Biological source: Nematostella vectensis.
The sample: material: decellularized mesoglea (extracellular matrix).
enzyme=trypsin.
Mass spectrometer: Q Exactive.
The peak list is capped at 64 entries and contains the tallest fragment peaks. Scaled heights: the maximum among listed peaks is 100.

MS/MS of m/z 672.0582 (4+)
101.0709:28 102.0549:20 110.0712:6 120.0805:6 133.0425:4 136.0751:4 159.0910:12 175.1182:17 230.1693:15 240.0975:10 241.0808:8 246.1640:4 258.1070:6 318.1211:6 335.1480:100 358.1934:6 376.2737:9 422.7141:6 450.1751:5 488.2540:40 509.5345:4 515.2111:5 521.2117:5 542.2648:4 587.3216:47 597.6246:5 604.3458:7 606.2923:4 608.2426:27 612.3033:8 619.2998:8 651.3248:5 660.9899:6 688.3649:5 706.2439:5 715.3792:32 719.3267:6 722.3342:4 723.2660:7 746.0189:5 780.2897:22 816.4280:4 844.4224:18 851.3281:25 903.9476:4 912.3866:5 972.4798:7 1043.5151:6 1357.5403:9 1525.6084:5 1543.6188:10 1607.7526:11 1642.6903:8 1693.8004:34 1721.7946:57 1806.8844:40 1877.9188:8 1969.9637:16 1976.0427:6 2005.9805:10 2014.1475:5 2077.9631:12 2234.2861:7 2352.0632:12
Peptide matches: none found